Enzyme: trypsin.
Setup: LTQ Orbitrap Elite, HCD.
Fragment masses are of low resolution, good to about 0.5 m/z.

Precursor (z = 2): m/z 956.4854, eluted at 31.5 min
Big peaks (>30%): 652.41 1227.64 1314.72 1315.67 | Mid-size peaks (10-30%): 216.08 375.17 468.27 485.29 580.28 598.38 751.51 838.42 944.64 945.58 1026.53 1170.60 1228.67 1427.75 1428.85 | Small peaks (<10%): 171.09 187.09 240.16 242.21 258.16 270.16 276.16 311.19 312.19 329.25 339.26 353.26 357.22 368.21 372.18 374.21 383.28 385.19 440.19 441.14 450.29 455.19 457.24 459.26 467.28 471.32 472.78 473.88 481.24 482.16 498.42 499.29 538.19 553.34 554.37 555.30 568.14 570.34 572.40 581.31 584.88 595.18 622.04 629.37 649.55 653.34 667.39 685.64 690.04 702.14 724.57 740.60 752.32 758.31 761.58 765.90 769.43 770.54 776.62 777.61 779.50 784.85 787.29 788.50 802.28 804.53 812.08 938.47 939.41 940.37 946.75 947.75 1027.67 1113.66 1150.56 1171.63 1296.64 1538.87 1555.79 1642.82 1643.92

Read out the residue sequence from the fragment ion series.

Precursor (2+) at m/z 956.4854: neutral mass 1910.956 Da.

y-ion series, C-terminus onward, starting at 19.018 (water plus a proton):
y2 276.16: +257.14 = a gap that fits A + W, or E + K/Q, or R + T (order open)
y3 375.17: +99.01 = V
y4 538.19: +163.02 = Y
y? 652.41: +114.22 = possibly N, or G + G
y? 751.51: +99.10 = V
y? 838.42: +86.91 = S
y? 939.41: +100.99 = T
y? 1026.53: +87.12 = S
y? 1113.66: +87.13 = S
y? 1170.60: +56.94 = G
y? 1227.64: +57.04 = G
y? 1314.72: +87.08 = S
y? 1427.75: +113.03 = L/I
y? 1555.79: +128.04 = K/Q
y? 1642.82: +87.03 = S
Subtracting the last y ion from MH+: 269.14 = a gap that fits L/I + R (order open)

Beginning at a proton (1.007), read the b ions from the N-terminus:
b2 171.09: +170.08 = a gap that fits A + V, or G + L/I (order open)
b3 270.16: +99.07 = V
b5 485.29: +215.13 = a gap that fits K/Q + S, or N + T (order open)
b6 598.38: +113.09 = L/I

What the steps support is (170.08 Da)VS(K/Q)LSGGSSTSV(114.22 Da)YV(257.14 Da); they leave the rest open. Leu and Ile weigh the same, so both are written L.

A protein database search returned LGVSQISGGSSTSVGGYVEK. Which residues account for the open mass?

- LG: calculated 170.106, observed 170.08
- GG: calculated 114.043, observed 114.22
- EK: calculated 257.138, observed 257.14
Calculated mass 1910.959 Da; observed 1910.956 Da.

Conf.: 99%
Identified fragments:
b2+	171.09
a3+	242.21
y2-H2O+	258.16
b3+	270.16
y2+	276.16
a4+	329.25
b4-H2O+	339.26
y3+	375.17
a5+	457.24
b5-H2O+	467.28
b5-NH3+	468.27
b5+	485.29
y4+	538.19
a6+	570.34
b6-H2O+	580.28
b6+	598.38
y6+	652.41
y6+ iso1	653.34
b7-H2O+	667.39
b8-H2O+	724.57
y7+	751.51
y7+ iso1	752.32
y8+	838.42
y9+	939.41
y9+ iso1	940.37
p-H2O++	947.75
y10+	1026.53
y10+ iso1	1027.67
y11+	1113.66
y12+	1170.60
y12+ iso1	1171.63
y13+	1227.64
y13+ iso1	1228.67
y14-H2O+	1296.64
y14+	1314.72
y14+ iso1	1315.67
y15+	1427.75
y15+ iso1	1428.85
y16+	1555.79
y17+	1642.82
y17+ iso1	1643.92